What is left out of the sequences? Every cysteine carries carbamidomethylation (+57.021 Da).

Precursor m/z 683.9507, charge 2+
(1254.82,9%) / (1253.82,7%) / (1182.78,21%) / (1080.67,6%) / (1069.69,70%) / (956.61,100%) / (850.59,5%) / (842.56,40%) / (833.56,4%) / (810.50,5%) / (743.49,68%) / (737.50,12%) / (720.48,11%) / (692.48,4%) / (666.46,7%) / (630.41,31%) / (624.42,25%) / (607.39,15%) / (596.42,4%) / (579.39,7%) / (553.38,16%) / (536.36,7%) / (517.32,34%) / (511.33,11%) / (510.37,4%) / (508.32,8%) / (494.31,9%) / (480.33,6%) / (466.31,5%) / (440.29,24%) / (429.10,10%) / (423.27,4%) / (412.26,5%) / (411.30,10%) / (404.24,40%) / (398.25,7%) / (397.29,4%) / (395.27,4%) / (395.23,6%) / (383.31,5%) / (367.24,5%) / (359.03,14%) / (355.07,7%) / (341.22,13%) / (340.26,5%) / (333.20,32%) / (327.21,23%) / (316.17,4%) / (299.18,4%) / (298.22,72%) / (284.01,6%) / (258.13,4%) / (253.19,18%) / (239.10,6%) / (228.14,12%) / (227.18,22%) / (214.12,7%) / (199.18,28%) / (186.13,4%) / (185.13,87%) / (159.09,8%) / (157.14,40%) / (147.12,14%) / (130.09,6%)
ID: LAILNVLLLAWK, 0.99
Modifications: none
Molecular formula: C68H115N15O14
Theoretical neutral mass: 1365.8748 Da
Share of listed intensity explained: 84%
Bond coverage: 11 of 11
Taxon: Homo sapiens
Residues whose order the peaks leave open: none
Peak labels: 956.61 [y8]; 185.13 [b2]; 298.22 [b3]; 1069.69 [y9]; 743.49 [y6]; 842.56 [y7]; 157.14 [a2]; 404.24 [y3]; 517.32 [y4]; 333.20 [y2]; 630.41 [y5]; 199.18 [int IL-CO]; 624.42 [b6]; 440.29 [int ILNV]; 327.21 [int LNV]; 227.18 [int IL]; 1182.78 [y10]; 607.39 [b6-NH3]; 147.12 [y1]; 341.22 [int ILN]; 737.50 [b7]; 228.14 [int LN]; 720.48 [b7-NH3]; 411.30 [b4]; 1254.82 [y11 13C]; 508.32 [b5-NH3]; 159.09 [immonium W]; 214.12 [int NV]; 1253.82 [y11]; 130.09 [y1-NH3]; 383.31 [a4]; 340.26 [int LLL]; 412.26 [int AILN]; 850.59 [b8]; 316.17 [y2-NH3]; 833.56 [b8-NH3]; 596.42 [a6]; 186.13 [int NV-CO]; 258.13 [int AW]

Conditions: The sample under study is from Homo sapiens. Fragmentation used: HCD.